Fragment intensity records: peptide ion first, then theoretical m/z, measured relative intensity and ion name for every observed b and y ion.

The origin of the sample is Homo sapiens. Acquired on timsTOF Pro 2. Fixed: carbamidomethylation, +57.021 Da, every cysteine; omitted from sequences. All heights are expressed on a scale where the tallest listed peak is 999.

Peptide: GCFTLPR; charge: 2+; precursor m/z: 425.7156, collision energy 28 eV
272.172=188 = y2
365.128=218 = b3
385.256=195 = y3
486.303=353 = y4
633.372=999 = y5

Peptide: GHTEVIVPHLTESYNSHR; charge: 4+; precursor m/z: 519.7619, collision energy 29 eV
257.130=999 = y4++
312.178=404 = y2
382.178=444 = y6++
399.210=787 = y3
417.229=969 = b8++
425.178=560 = b4
485.759=822 = b9++
497.223=479 = y8++
513.253=833 = y4
524.246=737 = b5
542.301=681 = b10++
637.330=530 = b6
670.821=721 = y11++
676.316=651 = y5
736.399=580 = b7
892.391=424 = y7
970.510=525 = b9
993.438=363 = y8
1340.634=646 = y11

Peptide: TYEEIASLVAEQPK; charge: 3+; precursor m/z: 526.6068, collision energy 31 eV
265.118=397 = b2
501.267=405 = y4
523.203=208 = b4
572.304=999 = y5
636.288=378 = b5
671.372=353 = y6
707.325=280 = b6
784.456=177 = y7
794.357=230 = b7
871.488=210 = y8

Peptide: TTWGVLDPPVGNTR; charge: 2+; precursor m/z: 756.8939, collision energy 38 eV
446.203=606 = b4
447.231=610 = y4
545.272=999 = b5
643.352=433 = y6
658.356=584 = b6
740.405=838 = y7
773.383=316 = b7
855.432=466 = y8
968.516=529 = y9
1067.584=404 = y10
1124.606=173 = y11